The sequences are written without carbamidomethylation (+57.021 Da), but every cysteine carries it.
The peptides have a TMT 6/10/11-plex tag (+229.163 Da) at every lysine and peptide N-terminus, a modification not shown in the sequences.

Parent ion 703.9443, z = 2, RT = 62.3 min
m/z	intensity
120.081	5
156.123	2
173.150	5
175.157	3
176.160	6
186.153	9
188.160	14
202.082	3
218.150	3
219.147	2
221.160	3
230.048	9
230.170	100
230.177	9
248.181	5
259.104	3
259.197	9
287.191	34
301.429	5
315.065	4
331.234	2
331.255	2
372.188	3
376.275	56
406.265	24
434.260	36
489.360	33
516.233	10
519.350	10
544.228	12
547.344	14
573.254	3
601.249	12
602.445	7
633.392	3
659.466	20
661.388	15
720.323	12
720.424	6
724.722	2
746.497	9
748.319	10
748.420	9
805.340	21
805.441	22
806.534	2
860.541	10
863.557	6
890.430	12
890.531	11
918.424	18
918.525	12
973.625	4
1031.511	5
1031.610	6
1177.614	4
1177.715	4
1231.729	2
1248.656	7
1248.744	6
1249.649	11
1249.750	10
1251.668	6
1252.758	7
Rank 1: GFINSGILK
Confidence: 0.99
Modified residues: only the fixed ones
Error: +3.0 ppm
Intensity explained: 63%
Bonds covered: 8 of 8
Organism: Mus musculus
Ion assignments:
* 376.275 = y1+
* 489.360 = y2+
* 602.445 = y3+
* 659.466 = y4+
* 746.497 = y5+
* 860.541 = y6+
* 973.625 = y7+
* 287.191 = b1+
* 434.260 = b2+
* 547.344 = b3+
* 661.388 = b4+
* 748.420 = b5+
* 805.441 = b6+
* 918.525 = b7+
* 1031.610 = b8+
* 259.197 = a1+
* 406.265 = a2+
* 519.350 = a3+
* 633.392 = a4+
* 720.424 = a5+
* 890.531 = a7+
* 202.082 = NS internal
* 259.104 = NSG internal
* 372.188 = INSG internal
* 120.081 = imm. F
* 230.170 = intact tag

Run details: organism=Mus musculus. Sample conditions: run type: fraction series; material: hippocampus; time: 12 months of age; extract: RIPA-insoluble fraction (8 M urea, 2% SDS); tmt mix: wild type and N40K transgenic; fraction: 36. Protease for the digest: trypsin. Instrument: Q Exactive HF, HCD.